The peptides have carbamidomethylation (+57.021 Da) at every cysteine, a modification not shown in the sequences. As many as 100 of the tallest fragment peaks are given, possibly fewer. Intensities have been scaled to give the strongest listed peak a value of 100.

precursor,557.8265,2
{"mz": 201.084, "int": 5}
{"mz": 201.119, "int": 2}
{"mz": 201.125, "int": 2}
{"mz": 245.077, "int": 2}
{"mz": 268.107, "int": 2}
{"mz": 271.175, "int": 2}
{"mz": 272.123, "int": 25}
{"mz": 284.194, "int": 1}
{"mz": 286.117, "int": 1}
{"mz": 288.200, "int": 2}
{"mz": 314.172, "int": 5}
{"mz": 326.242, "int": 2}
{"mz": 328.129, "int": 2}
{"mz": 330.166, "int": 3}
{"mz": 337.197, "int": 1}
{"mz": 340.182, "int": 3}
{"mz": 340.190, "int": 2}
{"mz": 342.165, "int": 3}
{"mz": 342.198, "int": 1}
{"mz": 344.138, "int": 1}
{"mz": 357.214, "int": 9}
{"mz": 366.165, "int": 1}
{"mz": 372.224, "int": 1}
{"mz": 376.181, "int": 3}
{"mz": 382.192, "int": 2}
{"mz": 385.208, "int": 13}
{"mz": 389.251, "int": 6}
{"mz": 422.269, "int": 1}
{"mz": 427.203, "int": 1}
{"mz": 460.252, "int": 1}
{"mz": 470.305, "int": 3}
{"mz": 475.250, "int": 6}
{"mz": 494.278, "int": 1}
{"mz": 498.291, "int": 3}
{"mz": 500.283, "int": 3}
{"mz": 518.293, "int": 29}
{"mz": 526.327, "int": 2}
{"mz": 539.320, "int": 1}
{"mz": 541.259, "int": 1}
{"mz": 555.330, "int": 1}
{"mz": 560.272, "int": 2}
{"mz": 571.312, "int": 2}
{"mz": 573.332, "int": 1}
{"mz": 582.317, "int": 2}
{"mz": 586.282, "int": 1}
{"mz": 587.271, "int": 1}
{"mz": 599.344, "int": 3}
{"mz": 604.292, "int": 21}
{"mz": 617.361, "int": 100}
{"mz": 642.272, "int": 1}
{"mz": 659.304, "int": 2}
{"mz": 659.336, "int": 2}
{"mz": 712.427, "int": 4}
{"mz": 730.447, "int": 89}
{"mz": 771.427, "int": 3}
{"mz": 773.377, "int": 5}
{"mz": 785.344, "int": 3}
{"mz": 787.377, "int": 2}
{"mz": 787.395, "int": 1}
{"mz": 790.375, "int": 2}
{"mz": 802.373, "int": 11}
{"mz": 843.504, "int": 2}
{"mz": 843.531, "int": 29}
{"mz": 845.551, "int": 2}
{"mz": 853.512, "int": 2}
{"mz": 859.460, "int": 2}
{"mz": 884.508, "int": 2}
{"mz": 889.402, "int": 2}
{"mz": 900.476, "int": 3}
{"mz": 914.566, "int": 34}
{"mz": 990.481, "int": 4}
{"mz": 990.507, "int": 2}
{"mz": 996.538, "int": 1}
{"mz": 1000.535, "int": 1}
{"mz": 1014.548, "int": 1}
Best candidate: AEALIVETLR (99%)
Calculated mass: 1113.6394 Da; Intensity explained: 72%; Bond coverage: 7 of 9; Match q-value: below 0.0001
Interpreted peaks:
ion	m/z
y2	288.200
y3	389.251
y4	518.293
y5	617.361
y6	730.447
y7	843.531
y7++	422.269
y8	914.566
b2	201.084
b3	272.123
b4	385.208
b5	498.291
y2-NH3	271.175
y3-NH3	372.224
y4-H2O	500.283
y6-NH3++	357.214
int. EAL	314.172
int. LIV	326.242
int. VET	330.166

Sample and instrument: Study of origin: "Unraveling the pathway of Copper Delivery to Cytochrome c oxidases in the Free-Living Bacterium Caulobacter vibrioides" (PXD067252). The sample is from Caulobacter vibrioides NA1000. Sample details: strain: NA1000; material: whole cells. Proteins were proteolysed with trypsin. Instrument for these spectra: timsTOF Pro.